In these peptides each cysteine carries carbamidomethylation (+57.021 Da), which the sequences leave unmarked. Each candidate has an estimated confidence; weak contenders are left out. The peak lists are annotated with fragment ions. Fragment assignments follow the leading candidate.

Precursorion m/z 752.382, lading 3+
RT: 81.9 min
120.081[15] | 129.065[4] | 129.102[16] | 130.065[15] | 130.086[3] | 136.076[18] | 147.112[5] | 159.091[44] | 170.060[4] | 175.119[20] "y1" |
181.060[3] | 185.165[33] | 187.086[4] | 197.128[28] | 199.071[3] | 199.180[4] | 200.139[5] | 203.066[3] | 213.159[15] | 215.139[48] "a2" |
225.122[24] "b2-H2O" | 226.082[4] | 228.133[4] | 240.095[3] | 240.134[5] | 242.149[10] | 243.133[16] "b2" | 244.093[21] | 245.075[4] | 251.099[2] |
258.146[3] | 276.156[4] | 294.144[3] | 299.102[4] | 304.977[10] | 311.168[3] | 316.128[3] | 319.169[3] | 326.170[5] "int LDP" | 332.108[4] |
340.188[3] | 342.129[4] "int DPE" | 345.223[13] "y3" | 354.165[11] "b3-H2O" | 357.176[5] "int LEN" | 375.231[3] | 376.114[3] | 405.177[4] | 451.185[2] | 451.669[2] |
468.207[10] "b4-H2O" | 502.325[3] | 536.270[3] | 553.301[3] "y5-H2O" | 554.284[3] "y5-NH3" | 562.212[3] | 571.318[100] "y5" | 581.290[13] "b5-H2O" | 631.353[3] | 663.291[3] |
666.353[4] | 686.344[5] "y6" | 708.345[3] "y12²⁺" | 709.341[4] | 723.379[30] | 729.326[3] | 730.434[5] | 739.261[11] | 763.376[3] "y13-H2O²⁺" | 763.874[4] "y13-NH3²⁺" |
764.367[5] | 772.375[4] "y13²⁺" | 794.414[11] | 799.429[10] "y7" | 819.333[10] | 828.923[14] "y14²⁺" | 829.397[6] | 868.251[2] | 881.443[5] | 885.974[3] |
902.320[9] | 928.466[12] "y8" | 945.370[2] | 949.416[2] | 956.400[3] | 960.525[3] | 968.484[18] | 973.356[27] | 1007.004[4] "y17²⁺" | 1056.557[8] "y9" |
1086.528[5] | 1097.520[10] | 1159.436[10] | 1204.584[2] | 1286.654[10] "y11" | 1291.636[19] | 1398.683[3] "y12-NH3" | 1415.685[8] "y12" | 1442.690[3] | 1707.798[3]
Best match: ELENIIQETEKELDPEGLR
Estimated confidence: 0.99
Mods: none | Molecular formula: C96H159N25O37 | Share of listed intensity explained: 40% | Backbone bonds with an ion: 12 of 18 | From protein: Protein OS-9 (Os9, Q8K2C7) | Location: 468-486 | Protein's organism: Mus musculus | Precursor neutral mass: 2254.124 Da

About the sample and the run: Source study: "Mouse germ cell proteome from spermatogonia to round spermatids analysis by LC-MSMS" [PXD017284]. The sample originates from Mus musculus. Sample details: material: male germ cells; time: round spermatids; fraction: fraction 1. Proteins were subjected to digestion with trypsin. Setup: Q Exactive HF, HCD.